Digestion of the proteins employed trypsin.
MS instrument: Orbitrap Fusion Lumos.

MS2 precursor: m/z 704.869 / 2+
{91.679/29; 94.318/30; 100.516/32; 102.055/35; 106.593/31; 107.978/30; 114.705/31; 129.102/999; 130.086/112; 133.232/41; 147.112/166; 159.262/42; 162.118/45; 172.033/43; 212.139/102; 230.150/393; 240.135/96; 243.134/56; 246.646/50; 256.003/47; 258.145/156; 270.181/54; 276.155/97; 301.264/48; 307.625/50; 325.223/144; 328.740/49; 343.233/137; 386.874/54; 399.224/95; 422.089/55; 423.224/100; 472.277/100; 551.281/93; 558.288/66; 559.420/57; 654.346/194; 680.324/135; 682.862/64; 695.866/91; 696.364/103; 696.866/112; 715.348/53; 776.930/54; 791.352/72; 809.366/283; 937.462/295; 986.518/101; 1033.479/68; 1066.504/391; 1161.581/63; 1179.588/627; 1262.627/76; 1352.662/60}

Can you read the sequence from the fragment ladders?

The 2+ precursor at m/z 704.869 corresponds to a neutral mass of 1407.723 Da.

y ladder, starting at 19.018 for water plus a proton, read from the C-terminus:
y1 147.112: +128.094 = K
y2 276.155: +129.043 = E
y3 423.224: +147.069 = F
y4 551.281: +128.057 = Q
y5 680.324: +129.043 = E
y6 809.366: +129.042 = E
y7 937.462: +128.096 = K
y8 1066.504: +129.042 = E
y9 1179.588: +113.084 = L/I
Subtracting the last y ion from MH+: 229.14 = maybe K + T; order not shown

Series: b; read from: N-terminus; start: a proton (1.007):
b2 230.150: +229.143 = maybe K + T; order not shown
b3 343.233: +113.083 = L/I
b4 472.277: +129.044 = E
b ion 986.518: +514.241 = a stretch of undetermined residues
b ion 1262.627: +276.109 = maybe E + F; order not shown
End of the b ladder to MH+ - H2O: 128.09 = K

From these steps alone: [gap 229.143]LEKEEQFEK. I and L are not distinguished.

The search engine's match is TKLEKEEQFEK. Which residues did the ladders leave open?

The gap of 229.143 is TK, calculated 229.143.
Its calculated mass is 1407.725 Da, and the precursor gives 1407.723.

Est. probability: 99%
Fragment ions: [(147.112, "y1"), (276.155, "y2"), (423.224, "y3"), (551.281, "y4"), (680.324, "y5"), (809.366, "y6"), (937.462, "y7"), (1066.504, "y8"), (1179.588, "y9"), (654.346, "y10++"), (230.150, "b2"), (343.233, "b3"), (472.277, "b4"), (986.518, "b8"), (1262.627, "b10"), (129.102, "y1-H2O"), (130.086, "y1-NH3"), (258.145, "y2-H2O"), (791.352, "y6-H2O"), (1161.581, "y9-H2O"), (212.139, "b2-H2O"), (325.223, "b3-H2O"), (558.288, "b9-H2O++"), (695.866, "prec-H2O++"), (243.134, "int LE"), (102.055, "imm(E)"), (696.364, "prec-H2O++ 13C"), (696.866, "prec-H2O++ 13C2")]